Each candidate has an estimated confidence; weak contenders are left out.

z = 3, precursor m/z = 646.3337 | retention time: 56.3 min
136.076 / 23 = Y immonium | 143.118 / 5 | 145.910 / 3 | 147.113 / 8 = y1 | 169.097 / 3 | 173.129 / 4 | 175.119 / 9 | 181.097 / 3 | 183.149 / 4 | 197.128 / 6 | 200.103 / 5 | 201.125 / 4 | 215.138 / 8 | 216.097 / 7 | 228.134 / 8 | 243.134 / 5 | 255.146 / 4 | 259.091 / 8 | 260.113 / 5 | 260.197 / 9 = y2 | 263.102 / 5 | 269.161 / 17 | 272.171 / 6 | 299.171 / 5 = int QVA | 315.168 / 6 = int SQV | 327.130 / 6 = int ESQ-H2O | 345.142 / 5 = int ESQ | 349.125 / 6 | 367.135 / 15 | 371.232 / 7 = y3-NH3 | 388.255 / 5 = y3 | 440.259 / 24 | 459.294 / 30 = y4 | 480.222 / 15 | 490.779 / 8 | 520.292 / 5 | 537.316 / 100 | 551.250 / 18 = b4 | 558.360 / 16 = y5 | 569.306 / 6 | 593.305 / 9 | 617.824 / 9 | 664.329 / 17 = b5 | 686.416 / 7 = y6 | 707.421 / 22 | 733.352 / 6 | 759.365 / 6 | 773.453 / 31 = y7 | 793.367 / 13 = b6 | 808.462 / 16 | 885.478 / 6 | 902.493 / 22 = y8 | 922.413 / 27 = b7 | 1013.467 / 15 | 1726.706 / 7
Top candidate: (+57.02)-SDKYIEELESQVAQLK
Certainty: low
Alternatives: SDK(+57.02)YIEELESQVAQLK (very low); SD(+57.02)KYIEELESQVAQLK (very low)
Positional isomers that this scan does not fully resolve.

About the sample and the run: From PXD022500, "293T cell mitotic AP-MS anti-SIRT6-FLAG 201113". Taxon: Homo sapiens. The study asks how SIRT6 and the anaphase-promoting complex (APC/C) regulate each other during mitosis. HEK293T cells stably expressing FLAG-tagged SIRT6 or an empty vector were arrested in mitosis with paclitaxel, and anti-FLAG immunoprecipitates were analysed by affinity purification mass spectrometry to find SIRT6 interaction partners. Sample conditions: strain: HEK293T; material: cells; treatment: paclitaxel (mitotic arrest); time: mitosis; medium: DMEM with 10% fetal bovine serum; extract: anti-FLAG immunoprecipitation, in-gel digest. Protease: trypsin. The fragmentation method was HCD, and the measurements were made on Q Exactive HF.